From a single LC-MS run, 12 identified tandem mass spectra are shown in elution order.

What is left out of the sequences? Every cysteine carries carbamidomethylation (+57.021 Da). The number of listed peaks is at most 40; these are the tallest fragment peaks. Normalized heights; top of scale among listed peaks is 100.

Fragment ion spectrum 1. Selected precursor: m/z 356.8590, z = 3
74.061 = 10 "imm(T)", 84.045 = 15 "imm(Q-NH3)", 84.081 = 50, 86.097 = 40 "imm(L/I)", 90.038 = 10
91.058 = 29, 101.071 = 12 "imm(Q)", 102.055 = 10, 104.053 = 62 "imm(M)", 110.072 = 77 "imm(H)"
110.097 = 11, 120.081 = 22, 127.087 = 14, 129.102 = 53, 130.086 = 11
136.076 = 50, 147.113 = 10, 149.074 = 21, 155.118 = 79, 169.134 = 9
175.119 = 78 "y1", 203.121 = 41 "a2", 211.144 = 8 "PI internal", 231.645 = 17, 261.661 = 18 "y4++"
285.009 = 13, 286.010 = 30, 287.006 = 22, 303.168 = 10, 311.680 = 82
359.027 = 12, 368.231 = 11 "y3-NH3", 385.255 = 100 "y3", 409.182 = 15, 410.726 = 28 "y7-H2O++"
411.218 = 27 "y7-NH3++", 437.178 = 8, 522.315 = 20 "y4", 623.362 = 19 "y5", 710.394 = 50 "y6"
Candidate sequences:
1. VMQSTHPIR, probability 99%

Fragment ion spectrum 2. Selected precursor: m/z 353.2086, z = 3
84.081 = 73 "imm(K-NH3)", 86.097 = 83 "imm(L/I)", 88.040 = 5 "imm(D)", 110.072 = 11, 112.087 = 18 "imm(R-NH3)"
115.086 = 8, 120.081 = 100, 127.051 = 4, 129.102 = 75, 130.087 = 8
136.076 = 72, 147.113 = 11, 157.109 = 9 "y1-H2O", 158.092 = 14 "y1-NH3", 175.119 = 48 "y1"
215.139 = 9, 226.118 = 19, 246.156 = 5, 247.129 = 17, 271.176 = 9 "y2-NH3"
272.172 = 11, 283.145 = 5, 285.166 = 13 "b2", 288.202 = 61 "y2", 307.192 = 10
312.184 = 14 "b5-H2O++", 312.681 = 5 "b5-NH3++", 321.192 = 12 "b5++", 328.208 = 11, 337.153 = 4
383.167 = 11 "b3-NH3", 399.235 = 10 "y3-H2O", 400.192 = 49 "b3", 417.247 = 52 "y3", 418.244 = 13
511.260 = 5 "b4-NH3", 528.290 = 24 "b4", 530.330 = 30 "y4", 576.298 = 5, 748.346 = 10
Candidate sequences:
1. RQDKLELR, probability 99%

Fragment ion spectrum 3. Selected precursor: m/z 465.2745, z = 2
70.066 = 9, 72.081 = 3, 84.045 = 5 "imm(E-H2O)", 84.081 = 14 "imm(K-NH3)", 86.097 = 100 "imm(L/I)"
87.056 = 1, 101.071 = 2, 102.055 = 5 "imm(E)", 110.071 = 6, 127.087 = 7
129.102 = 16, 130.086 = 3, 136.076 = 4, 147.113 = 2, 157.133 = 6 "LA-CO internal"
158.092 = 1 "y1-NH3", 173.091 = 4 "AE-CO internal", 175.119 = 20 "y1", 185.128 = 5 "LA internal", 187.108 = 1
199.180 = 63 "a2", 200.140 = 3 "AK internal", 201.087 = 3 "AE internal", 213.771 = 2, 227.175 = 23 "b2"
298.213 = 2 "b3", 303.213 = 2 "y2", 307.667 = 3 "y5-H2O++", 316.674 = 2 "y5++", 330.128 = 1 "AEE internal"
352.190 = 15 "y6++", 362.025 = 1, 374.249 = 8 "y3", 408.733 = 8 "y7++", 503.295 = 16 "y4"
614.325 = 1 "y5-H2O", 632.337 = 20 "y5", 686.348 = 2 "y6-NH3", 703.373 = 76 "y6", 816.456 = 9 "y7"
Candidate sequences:
1. LLAEEAKR, probability 99%

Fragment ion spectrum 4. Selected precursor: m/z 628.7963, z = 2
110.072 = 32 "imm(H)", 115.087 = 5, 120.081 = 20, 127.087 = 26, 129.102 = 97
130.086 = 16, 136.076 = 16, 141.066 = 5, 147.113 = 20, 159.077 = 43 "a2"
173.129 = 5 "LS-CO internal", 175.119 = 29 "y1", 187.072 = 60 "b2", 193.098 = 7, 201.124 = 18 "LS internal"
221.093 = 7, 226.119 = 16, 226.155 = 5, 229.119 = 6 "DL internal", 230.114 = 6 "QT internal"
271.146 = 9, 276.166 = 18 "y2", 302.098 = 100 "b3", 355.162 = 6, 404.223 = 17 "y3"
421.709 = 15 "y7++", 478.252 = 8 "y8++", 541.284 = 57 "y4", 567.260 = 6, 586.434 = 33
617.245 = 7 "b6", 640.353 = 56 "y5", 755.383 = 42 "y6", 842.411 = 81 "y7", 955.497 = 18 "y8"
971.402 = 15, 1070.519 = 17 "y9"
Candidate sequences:
1. DADLSDVHQTR, probability 99%

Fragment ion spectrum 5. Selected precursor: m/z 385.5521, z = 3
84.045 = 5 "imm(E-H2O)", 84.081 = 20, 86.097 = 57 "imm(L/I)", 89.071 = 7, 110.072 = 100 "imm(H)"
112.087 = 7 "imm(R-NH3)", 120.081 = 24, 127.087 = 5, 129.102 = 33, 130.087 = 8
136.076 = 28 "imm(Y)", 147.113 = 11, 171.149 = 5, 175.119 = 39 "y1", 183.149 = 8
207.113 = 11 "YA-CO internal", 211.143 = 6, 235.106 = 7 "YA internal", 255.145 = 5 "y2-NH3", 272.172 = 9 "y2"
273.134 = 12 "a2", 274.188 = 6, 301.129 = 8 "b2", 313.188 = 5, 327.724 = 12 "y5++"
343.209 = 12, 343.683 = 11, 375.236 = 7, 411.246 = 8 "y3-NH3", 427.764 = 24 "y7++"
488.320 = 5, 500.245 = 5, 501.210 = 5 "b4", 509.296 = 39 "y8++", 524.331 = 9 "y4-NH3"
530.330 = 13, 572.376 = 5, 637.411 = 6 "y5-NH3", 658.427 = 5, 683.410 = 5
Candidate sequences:
1. HYAELIRPR, probability 99%

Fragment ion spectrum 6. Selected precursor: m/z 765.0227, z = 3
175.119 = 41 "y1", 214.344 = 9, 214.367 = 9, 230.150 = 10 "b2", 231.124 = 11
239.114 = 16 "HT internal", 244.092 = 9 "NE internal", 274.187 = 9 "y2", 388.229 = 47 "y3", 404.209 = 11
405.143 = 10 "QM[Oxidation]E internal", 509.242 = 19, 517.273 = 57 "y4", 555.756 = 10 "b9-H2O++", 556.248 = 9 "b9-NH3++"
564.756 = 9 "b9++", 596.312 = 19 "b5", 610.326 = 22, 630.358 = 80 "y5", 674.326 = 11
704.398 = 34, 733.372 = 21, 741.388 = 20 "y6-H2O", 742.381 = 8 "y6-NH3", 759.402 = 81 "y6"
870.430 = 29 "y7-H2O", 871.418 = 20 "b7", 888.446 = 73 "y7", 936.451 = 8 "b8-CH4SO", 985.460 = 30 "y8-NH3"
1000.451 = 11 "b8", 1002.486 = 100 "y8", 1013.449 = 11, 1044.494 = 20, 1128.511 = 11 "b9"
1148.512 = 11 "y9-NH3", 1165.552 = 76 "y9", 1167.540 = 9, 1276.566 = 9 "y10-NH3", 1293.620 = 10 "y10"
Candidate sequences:
1. TKHTQQM[Oxidation]EQYNEELENVR, probability 99%

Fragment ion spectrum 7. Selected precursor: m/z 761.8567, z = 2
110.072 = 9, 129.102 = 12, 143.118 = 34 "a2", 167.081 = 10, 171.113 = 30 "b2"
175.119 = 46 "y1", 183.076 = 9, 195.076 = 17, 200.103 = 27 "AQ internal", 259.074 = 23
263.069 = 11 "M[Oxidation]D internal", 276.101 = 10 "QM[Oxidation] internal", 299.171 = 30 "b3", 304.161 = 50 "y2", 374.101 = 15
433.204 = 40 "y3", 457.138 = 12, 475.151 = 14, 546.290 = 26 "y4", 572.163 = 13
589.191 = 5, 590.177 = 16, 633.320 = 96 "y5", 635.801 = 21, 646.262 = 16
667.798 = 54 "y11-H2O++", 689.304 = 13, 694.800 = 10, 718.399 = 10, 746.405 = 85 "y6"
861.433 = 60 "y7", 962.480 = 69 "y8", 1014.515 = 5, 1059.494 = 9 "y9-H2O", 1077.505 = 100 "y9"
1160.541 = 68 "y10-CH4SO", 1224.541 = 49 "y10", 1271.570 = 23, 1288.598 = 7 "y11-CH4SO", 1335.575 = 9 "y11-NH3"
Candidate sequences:
1. VAQM[Oxidation]DTDLSIEER, probability 99%

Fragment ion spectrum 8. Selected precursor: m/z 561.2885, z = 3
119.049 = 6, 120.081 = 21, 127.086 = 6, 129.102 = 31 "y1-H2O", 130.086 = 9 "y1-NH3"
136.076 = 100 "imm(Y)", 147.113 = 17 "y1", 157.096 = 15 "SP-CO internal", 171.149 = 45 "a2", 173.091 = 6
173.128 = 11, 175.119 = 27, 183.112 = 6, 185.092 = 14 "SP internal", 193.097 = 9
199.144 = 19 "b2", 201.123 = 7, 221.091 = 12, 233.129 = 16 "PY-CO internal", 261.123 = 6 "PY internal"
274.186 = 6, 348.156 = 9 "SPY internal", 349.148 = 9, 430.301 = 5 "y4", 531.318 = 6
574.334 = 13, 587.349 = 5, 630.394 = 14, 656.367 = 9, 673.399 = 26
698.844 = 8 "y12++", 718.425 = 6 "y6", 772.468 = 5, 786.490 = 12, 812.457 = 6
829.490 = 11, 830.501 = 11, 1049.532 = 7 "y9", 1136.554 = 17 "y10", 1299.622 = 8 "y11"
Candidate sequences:
1. VVSPYSSEDCKGLLK, probability 99%

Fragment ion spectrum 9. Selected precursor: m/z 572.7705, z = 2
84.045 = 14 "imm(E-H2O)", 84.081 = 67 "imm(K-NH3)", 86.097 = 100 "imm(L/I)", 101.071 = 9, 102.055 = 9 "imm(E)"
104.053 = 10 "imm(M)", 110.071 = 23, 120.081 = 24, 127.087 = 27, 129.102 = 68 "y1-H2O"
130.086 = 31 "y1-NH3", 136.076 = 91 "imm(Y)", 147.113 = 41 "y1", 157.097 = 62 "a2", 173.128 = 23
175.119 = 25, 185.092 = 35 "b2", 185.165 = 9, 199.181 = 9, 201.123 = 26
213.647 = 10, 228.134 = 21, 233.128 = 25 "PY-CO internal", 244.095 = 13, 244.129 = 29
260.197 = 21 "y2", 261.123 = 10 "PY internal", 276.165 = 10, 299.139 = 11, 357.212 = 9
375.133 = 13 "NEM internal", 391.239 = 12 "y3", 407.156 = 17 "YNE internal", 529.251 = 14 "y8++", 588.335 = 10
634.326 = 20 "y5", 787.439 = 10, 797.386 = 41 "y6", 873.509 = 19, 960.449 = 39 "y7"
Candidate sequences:
1. SPYYNEMLK, probability 99%

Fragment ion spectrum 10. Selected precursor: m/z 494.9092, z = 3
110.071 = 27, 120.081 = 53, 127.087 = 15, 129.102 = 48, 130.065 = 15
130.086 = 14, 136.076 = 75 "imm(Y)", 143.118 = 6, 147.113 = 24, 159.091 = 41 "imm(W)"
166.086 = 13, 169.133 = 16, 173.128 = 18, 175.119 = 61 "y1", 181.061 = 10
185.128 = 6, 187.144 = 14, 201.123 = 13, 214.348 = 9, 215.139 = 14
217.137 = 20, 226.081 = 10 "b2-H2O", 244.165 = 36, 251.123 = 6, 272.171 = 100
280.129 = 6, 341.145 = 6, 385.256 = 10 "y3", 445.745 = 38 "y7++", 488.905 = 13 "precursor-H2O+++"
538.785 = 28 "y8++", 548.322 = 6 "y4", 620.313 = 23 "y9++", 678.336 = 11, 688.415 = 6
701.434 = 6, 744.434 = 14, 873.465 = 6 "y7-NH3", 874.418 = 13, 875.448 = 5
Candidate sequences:
1. QDYWGERYPIR, probability 99%

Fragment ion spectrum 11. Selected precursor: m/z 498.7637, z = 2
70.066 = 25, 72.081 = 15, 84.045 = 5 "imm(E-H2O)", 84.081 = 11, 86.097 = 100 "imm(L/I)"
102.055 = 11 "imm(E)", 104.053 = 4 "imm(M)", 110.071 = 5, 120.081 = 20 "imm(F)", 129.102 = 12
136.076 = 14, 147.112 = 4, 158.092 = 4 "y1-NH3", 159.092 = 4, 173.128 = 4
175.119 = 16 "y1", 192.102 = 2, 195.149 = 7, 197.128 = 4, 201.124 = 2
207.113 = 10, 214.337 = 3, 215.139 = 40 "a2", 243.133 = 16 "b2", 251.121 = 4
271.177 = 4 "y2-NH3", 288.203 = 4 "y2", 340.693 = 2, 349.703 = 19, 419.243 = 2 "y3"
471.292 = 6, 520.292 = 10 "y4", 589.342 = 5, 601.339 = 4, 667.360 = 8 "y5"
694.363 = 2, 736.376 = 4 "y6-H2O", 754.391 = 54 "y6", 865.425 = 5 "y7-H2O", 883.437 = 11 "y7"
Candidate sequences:
1. LESFTMLR, probability 99%

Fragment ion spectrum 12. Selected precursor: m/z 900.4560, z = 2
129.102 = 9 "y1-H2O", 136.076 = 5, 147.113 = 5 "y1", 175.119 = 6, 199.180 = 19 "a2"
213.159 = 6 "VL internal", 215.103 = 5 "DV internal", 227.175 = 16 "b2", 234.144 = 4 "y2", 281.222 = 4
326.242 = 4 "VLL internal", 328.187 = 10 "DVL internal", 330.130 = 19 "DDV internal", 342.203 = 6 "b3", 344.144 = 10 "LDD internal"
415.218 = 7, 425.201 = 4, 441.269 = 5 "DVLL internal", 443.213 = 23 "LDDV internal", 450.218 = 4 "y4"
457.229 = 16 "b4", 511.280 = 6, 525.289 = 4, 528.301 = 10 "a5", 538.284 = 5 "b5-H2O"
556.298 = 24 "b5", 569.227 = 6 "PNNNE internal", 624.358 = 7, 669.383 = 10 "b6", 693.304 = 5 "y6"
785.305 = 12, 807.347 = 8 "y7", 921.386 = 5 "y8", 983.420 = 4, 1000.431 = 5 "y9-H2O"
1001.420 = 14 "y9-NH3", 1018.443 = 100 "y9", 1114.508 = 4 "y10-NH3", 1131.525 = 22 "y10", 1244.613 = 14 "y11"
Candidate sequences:
1. LLDDVLLPNNNETDSK, probability 99%

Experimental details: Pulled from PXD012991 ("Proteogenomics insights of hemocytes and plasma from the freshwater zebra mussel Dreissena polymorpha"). organism=Dreissena polymorpha. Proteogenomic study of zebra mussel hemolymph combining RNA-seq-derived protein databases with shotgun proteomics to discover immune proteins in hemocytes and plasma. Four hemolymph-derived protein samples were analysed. Protein digestion was performed with trypsin. The instrument in this experiment was Q Exactive.